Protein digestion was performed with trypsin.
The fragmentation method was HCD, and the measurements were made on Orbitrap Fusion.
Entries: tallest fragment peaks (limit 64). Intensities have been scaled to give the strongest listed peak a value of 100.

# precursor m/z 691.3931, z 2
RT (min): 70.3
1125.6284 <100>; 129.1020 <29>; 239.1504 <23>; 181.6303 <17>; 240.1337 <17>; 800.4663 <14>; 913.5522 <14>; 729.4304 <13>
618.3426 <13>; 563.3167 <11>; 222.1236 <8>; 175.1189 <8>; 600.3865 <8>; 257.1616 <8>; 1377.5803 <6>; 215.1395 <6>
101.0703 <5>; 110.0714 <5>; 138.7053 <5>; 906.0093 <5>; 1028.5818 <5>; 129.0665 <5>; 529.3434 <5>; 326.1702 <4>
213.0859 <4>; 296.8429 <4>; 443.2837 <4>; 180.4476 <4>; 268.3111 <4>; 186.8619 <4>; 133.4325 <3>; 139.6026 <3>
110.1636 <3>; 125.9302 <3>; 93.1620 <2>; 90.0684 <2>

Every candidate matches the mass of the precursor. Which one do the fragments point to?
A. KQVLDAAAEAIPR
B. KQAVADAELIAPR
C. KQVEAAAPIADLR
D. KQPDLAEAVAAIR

The answer is KQPDLAEAVAAIR, option D. How many b and y ions match? 4 for A, 4 for B, 4 for C and 10 for D.

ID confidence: 0.99
Assignments: 101.0703 = immonium Q | 175.1189 = y(1) | 213.0859 = internal PD | 239.1504 = b(2)-H2O | 240.1337 = b(2)-NH3 | 257.1616 = b(2) | 326.1702 = internal PDL | 529.3434 = y(5) | 563.3167 = y(11)^2+ | 600.3865 = y(6) | 618.3426 = y(12)-H2O^2+ | 729.4304 = y(7) | 800.4663 = y(8) | 913.5522 = y(9) | 1028.5818 = y(10) | 1125.6284 = y(11)